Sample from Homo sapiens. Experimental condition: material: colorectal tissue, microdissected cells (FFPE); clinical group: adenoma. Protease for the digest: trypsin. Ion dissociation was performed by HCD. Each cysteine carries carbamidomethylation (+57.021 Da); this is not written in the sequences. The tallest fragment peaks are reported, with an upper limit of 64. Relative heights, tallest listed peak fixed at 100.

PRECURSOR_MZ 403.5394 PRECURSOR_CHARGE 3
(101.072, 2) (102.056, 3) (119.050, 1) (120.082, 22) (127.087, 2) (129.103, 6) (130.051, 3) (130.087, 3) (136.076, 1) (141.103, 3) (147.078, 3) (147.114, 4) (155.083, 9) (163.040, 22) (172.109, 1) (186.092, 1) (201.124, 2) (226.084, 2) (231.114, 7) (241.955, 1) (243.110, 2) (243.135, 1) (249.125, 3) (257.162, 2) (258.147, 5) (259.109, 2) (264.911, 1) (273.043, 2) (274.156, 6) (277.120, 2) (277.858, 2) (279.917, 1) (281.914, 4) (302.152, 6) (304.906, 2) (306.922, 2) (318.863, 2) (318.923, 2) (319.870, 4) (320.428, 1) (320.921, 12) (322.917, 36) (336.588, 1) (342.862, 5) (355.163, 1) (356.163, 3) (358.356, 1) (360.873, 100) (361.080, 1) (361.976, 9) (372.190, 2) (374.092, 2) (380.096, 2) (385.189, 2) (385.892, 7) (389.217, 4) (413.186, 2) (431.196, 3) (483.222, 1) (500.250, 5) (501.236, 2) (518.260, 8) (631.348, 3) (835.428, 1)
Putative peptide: EFPGFLENQK - 99%
Calculated mass: 1207.5873 Da | Mass error: +7.5 ppm | Bonds covered: 7 of 9 | Protein: Protein S100-A10 (S100A10, P60903) | Taxon: Homo sapiens
Peak identities: 147.114 y1, 389.217 y3, 518.260 y4, 631.348 y5, 835.428 y7, 277.120 b2, 431.196 b4, 129.103 y1-18, 130.087 y1-17, 257.162 y2-18, 258.147 y2-17, 372.190 y3-17, 500.250 y4-18, 501.236 y4-17, 259.109 b2-18, 356.163 b3-18, 413.186 b4-18, 102.056 a1, 249.125 a2, 302.152 int. FPG, 101.072 immonium Q, 120.082 immonium F